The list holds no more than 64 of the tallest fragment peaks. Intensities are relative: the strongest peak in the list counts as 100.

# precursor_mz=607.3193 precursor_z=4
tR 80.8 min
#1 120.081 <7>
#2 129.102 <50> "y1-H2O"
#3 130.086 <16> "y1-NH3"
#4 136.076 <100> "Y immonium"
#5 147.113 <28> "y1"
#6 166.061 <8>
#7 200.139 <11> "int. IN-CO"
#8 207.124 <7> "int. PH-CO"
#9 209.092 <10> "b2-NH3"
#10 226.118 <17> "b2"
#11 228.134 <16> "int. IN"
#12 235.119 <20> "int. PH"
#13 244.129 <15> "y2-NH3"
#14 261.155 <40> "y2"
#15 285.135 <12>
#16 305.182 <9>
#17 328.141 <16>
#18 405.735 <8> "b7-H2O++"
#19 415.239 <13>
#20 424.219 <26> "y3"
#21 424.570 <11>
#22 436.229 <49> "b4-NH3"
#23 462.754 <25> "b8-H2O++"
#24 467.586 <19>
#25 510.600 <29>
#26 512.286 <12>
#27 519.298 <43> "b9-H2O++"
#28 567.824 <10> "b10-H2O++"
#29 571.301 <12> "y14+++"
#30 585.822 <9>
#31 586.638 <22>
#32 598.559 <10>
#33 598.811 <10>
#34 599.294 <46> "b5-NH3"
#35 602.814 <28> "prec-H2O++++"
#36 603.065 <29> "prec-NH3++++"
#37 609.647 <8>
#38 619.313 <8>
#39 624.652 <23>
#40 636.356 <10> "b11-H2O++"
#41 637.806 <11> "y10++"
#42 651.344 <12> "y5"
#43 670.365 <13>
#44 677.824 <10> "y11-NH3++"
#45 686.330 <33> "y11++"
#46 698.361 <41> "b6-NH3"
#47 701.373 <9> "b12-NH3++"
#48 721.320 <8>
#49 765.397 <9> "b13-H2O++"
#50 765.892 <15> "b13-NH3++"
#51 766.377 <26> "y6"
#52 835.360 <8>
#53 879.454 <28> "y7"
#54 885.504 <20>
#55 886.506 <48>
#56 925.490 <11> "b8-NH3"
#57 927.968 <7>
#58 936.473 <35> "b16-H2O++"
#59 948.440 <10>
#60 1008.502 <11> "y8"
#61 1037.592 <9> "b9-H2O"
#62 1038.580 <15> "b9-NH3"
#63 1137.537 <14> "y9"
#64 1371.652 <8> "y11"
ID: QPARYVINLPHEEIDNLYNK
Estimated confidence: very high
Monoisotopic mass: 2425.2390 Da
Mass error: +3.7 ppm
Bonds covered: 12 of 19
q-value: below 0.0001
Precursor neutral mass: 2425.248 Da
Residues whose order the peaks leave open: Q1-P2, A3-V6, I7-L9, N16-L17

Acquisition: The protein sample was treated with trypsin for digestion. Mass spectrometer Orbitrap Exploris 480, fragmentation HCD.